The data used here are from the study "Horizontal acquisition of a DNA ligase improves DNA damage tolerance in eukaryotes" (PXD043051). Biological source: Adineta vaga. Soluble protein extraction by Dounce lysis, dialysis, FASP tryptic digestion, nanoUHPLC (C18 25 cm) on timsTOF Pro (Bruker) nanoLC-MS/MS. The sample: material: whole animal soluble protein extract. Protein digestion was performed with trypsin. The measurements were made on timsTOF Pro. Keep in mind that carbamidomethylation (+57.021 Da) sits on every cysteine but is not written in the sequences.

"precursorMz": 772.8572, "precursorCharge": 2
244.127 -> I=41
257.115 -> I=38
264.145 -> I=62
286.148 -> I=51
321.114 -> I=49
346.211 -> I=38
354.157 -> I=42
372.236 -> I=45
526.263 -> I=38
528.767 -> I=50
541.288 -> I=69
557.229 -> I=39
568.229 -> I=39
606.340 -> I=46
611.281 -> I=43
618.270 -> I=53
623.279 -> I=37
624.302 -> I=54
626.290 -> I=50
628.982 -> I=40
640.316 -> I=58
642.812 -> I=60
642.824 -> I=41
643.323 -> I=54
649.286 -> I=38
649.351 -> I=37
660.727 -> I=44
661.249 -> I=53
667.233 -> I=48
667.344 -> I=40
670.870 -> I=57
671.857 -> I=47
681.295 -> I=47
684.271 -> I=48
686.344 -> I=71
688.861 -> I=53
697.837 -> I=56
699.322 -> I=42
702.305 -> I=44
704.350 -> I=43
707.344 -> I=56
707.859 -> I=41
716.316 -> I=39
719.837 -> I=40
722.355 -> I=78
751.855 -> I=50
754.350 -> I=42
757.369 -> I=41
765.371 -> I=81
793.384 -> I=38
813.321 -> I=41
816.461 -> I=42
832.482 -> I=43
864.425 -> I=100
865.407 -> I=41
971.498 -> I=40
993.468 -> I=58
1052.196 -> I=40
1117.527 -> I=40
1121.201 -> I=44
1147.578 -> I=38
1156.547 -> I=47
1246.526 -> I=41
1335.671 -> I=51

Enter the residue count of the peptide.
13 residues.

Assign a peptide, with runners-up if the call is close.
MEKYEAAVQSCTK (almost certain)

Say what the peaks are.
623.279 (y5+), 642.812 (y11++), 649.286 (b11++), 681.295 (b5+), 704.350 (y6-H2O+), 707.344 (y12++), 722.355 (y6+), 793.384 (y7+), 864.425 (y8+), 993.468 (y9+), 1156.547 (y10+)

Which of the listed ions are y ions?
y5, y6, y7, y8, y9, y10, y11 and y12.